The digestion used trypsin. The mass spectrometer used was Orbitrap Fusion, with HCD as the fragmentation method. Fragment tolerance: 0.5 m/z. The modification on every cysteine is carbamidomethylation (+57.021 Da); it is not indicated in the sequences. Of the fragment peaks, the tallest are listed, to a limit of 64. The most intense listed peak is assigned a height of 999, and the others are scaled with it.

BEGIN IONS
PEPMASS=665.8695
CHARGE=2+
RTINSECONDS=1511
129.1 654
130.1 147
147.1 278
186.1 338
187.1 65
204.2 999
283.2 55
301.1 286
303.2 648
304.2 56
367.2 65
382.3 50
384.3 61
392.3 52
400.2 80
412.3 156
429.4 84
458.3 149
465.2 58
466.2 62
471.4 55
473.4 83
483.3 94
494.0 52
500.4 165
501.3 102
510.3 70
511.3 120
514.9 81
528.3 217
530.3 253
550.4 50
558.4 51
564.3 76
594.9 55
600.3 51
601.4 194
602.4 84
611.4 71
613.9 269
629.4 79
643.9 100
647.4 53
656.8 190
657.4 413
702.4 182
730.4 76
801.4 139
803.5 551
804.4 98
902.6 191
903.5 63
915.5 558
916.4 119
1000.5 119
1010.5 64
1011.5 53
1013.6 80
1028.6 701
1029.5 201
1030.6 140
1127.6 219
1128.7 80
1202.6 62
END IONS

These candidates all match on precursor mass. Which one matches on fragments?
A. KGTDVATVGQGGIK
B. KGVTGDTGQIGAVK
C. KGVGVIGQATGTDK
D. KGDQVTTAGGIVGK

Candidate D, KGDQVTTAGGIVGK. b and y ions matched in the spectrum: 6 for A, 6 for B, 5 for C and 24 for D.

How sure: confident
Fragment ions:
y2: 204.2
b11: 1028.6
y1-H2O: 129.1
y3: 303.2
b10: 915.5
y9: 803.5
b2: 186.1
b3: 301.1
y1: 147.1
y6: 530.3
b12: 1127.6
b5: 528.3
b11 M+1: 1029.5
y7: 601.4
y10: 902.6
prec-H2O 2+: 656.8
y8: 702.4
a5: 500.4
b4-NH3: 412.3
b10 2+: 458.3
y11: 1030.6
b8: 801.4
b5-NH3: 511.3
b10 M+1: 916.4
a11: 1000.5
y9 M+1: 804.4
y7 M+1: 602.4
y5: 473.4
b11 2+: 514.9
y11-NH3: 1013.6
b6: 629.4
b7: 730.4
b6-H2O: 611.4
b5-H2O: 510.3
b11-H2O: 1010.5
y10 M+1: 903.5
y13: 1202.6
b3-H2O: 283.2